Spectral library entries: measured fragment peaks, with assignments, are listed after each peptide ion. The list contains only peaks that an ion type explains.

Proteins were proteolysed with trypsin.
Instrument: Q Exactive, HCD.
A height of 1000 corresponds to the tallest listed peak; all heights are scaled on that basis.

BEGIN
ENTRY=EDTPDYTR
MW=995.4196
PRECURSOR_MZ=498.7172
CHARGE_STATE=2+
129.11, 182 <immonium R>
136.08, 848 <immonium Y>
175.12, 711 <y1>
217.08, 235 <a2>
227.07, 199 <b2-H2O>
245.08, 472 <b2>
326.16, 612 <y5²⁺>
439.23, 497 <y3>
554.26, 583 <y4>
651.31, 1000 <y5>
END
Est. probability: 0.99

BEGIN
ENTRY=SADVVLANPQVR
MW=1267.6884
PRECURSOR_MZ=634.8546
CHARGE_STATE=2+
131.08, 105 <a2>
159.08, 226 <b2>
171.15, 59 <int VV-CO>
175.12, 168 <y1>
187.11, 267 <int DV-CO>
199.14, 63 <int VV>
215.10, 119 <int DV>
226.12, 95 <int PQ>
274.10, 980 <b3>
286.14, 49 <int ADV>
299.17, 36 <int LAN>
314.17, 100 <int DVV>
345.18, 297 <a4>
355.16, 86 <b4-H2O>
373.17, 433 <b4>
444.24, 45 <a5>
454.23, 48 <b5-H2O>
472.24, 135 <b5>
482.27, 95 <y4-NH3>
499.30, 349 <y4>
596.31, 41 <y5-NH3>
613.34, 353 <y5>
684.38, 767 <y6>
797.46, 1000 <y7>
896.53, 741 <y8>
995.59, 56 <y9>
1110.63, 62 <y10>
END
Est. probability: 0.99